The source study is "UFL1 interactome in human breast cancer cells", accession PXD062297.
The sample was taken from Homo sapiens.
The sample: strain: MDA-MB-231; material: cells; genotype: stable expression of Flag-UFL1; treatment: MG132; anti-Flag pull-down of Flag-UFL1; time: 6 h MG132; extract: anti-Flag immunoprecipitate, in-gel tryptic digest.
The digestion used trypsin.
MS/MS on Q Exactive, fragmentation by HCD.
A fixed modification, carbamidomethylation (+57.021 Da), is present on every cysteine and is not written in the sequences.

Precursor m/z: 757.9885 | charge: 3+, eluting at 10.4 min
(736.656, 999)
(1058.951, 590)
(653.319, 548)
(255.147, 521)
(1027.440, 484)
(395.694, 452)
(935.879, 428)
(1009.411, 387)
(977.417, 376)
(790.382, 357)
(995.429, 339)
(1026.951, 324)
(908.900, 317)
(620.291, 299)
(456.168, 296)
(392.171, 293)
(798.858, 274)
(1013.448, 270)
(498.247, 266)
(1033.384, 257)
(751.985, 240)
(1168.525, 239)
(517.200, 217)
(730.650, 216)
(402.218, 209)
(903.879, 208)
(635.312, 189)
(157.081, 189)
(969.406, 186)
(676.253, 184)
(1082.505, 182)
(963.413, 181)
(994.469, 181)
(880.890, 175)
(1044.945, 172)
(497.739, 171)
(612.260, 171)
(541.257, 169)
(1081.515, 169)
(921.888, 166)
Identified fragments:
* 255.147 = y2 +VH
* 402.218 = y3 +F
* 653.319 = y6 +GGH
* 790.382 = y7 +H
* 395.694 = y7²⁺
* 994.469 = y9 +GF
* 497.739 = y9²⁺
* 1081.515 = y10 +S
* 541.257 = y10²⁺
* 1168.525 = y11 +S
* 620.291 = y12²⁺ +A
* 798.858 = y17²⁺
* 908.900 = y19²⁺ +GY
* 977.417 = y20²⁺ +H
* 456.168 = b5
* 676.253 = b7 +GY
* 1033.384 = b12
* 517.200 = b12²⁺
* 935.879 = b21²⁺
* 1009.411 = b22²⁺ +F
* 1058.951 = b23²⁺ +V
* 392.171 = b5-CH4SO
* 612.260 = b7-CH4SO
* 736.656 = parent-CH4SO³⁺
* 751.985 = parent-H2O³⁺
First choice: GM(ox)GGHGYGGAGDASSGFHGGHFVH
Reliability: 95%
Elemental formula: C97H130N32O31S; Intensity explained: 70%; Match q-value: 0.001; From protein: Heterogeneous nuclear ribonucleoprotein H3 (HNRNPH3, P31942); Neutral mass: 2270.944 Da; Cleavage: one end was not made by the enzyme; Stretches of unproven order: G1-G4, G6-Y7, G8-D12, G16-F17, G19-H21